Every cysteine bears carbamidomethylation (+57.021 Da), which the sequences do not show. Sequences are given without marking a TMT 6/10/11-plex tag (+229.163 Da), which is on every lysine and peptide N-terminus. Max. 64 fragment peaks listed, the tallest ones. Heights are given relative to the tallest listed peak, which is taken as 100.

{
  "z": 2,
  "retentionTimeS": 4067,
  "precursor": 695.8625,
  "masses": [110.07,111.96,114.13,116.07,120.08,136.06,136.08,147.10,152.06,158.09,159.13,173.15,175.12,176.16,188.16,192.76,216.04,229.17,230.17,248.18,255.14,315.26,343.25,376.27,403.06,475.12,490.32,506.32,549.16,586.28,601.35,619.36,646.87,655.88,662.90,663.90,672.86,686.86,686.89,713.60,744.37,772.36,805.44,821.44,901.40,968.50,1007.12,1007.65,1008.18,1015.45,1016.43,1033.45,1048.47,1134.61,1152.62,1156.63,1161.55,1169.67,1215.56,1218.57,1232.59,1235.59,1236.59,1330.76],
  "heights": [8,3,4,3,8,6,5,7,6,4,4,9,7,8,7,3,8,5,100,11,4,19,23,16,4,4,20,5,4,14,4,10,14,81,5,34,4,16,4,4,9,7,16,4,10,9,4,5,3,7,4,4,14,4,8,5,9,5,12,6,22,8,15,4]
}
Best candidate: LY[+79.9663]WGDAK (weak, 45%); or IY[+79.9663]WGDAK (weak, 45%)
Observed mass: 1389.710 Da
Fragment matches, taking the likeliest candidate:
m/z 376.27: y1+
m/z 619.36: y4+
m/z 805.44: y5+
m/z 1048.47: y6+
m/z 343.25: b1+
m/z 586.28: b2+
m/z 772.36: b3+
m/z 1015.45: b6+
m/z 601.35: y4-H2O+
m/z 315.26: a1+
m/z 744.37: a3+
m/z 646.87: prec-H3PO4++
m/z 686.86: prec-H2O++
m/z 136.08: imm(Y)
m/z 216.04: imm(Y(ph))
m/z 230.17: whole tag

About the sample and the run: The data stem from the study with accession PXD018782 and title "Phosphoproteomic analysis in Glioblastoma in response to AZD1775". This sample is of Homo sapiens origin. Conditions of this sample: strain: patient-derived xenograft line GBM12; material: glioblastoma xenograft tumour tissue; health: glioblastoma; method: TMT5plex labelling. Enzyme: trypsin. Precursor fragmentation: HCD.